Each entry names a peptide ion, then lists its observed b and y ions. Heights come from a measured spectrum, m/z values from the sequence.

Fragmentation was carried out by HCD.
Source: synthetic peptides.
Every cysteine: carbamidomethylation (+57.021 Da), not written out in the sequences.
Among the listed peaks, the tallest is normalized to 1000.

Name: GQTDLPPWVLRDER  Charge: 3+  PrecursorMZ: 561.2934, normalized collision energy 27
175.119|30[y1]  186.087|240[b2]  287.135|50[b3]  304.162|250[y2]  402.162|10[b4]
515.246|30[b5]  535.791|80[y8²⁺]  584.317|990[y9²⁺]  640.859|440[y10²⁺]  698.373|350[y11²⁺]
748.896|1000[y12²⁺]

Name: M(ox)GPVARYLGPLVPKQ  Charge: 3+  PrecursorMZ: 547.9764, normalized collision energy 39
147.076|440[y1]  205.064|180[b2]  275.171|300[y2]  302.117|30[b3]  314.665|40[b6²⁺]
341.218|50[y6²⁺]  372.224|1000[y3]  396.197|30[b7²⁺]  401.185|10[b4]  471.293|130[y4]
481.250|60[b9²⁺]  529.776|50[b10²⁺]  584.377|40[y5]  621.372|20[y11²⁺]  628.324|30[b6]
681.429|20[y6]  738.451|30[y7]  791.387|40[b7]  904.471|30[b8]  961.492|200[b9]
1171.629|30[b11]

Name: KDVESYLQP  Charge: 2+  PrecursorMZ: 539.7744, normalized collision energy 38
116.071|1000[y1]  244.129|110[y2]  343.198|70[b3]  357.213|50[y3]  472.240|60[b4]
559.272|110[b5]  722.336|310[b6]  835.420|90[y7]  963.478|20[b8]

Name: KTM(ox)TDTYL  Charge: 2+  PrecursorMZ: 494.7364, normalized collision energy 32
132.102|1000[y1]  295.165|240[y2]  347.657|90[b6²⁺]  377.185|40[b3]  478.233|60[b4]
593.260|290[b5]  612.288|130[y5]  694.308|890[b6]  857.371|380[b7]

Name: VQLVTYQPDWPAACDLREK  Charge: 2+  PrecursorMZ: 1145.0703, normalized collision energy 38
228.134|1000[b2]  341.218|500[b3]  432.257|40[y3]  440.287|30[b4]  530.266|30[y9²⁺]
545.341|480[y4]  660.367|50[y5]  820.398|40[y6]  891.435|70[y7]  962.472|50[y8]
1059.525|270[y9]  1245.604|620[y10]  1360.631|30[y11]  1457.684|370[y12]  1585.743|20[y13]
1748.806|40[y14]  1849.854|40[y15]

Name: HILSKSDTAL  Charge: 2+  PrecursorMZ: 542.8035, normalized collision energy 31
132.102|100[y1]  203.139|110[y2]  251.150|990[b2]  364.234|200[b3]  391.214|130[b7²⁺]
441.738|90[b8²⁺]  477.256|280[b9²⁺]  634.341|150[y6]  721.373|270[y7]  781.420|180[b7]
834.457|1000[y8]  947.541|260[y9]

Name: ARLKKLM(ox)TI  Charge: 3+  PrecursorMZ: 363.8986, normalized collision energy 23
132.102|247[y1]  228.146|32[b2]  233.150|75[y2]  341.230|21[b3]  355.755|65[b6²⁺]
429.273|194[b7²⁺]  469.325|65[b4]  479.797|1000[b8²⁺]  597.419|21[b5]  621.364|32[y5]
710.504|11[b6]

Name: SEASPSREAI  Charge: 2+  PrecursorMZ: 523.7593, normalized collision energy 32
132.102|50[y1]  203.139|20[y2]  217.082|770[b2]  288.119|240[b3]  336.687|200[y6²⁺]
375.151|60[b4]  380.203|30[y7²⁺]  488.283|20[y4]  575.315|80[y5]  672.367|1000[y6]
759.400|530[y7]  830.437|880[y8]  844.380|30[b8]  915.417|40[b9]  959.479|10[y9]

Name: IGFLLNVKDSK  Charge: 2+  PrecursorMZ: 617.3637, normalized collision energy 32
147.113|110[y1]  171.113|230[b2]  234.145|880[y2]  318.181|1000[b3]  345.693|10[y6²⁺]
349.172|210[y3]  402.235|70[y7²⁺]  431.265|260[b4]  458.777|180[y8²⁺]  477.267|300[y4]
532.311|270[y9²⁺]  544.349|30[b5]  560.822|520[y10²⁺]  576.335|200[y5]  658.392|30[b6]
690.378|710[y6]  757.461|40[b7]  803.462|970[y7]  916.546|450[y8]  1000.583|200[b9]
1063.615|130[y9]  1087.615|20[b10]  1120.636|300[y10]

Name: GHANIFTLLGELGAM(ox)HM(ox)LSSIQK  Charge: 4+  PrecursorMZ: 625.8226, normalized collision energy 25
147.113|10[y1]  320.664|10[b6²⁺]  371.188|60[b7²⁺]  427.730|100[b8²⁺]  484.272|40[b9²⁺]
493.252|60[b5]  512.782|10[b10²⁺]  549.613|80[y15³⁺]  553.770|20[y9²⁺]  562.320|10[y5]
577.304|50[b11²⁺]  587.308|20[y16³⁺]  589.289|30[y10²⁺]  617.800|300[y11²⁺]  640.320|60[b6]
674.342|170[y12²⁺]  738.863|90[y13²⁺]  741.368|160[b7]  767.374|1000[y14²⁺]  823.916|280[y15²⁺]
854.452|270[b8]  880.458|60[y16²⁺]  930.982|60[y17²⁺]  967.536|10[b9]  1024.557|10[b10]
1153.600|30[b11]

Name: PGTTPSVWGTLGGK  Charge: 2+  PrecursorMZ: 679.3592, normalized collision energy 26
147.113|20[y1]  155.081|100[b2]  204.134|20[y2]  256.129|130[b3]  261.156|70[y3]
357.177|270[b4]  374.240|30[y4]  454.230|20[b5]  501.274|110[y10²⁺]  532.309|90[y6]
551.798|60[y11²⁺]  640.330|40[b7]  718.388|180[y7]  817.457|40[y8]  826.409|30[b8]
904.489|70[y9]  1001.541|1000[y10]  1097.563|20[b11]  1102.589|130[y11]  1203.637|70[y12]
1260.658|100[y13]

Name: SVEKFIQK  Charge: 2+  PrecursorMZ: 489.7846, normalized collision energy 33
147.113|591[y1]  187.108|1000[b2]  275.171|409[y2]  316.150|136[b3]  332.213|91[y5²⁺]
388.255|273[y3]  396.734|227[y6²⁺]  444.245|136[b4]  446.269|273[y7²⁺]  535.324|500[y4]
591.314|318[b5]  663.419|364[y5]  704.398|182[b6]  792.461|864[y6]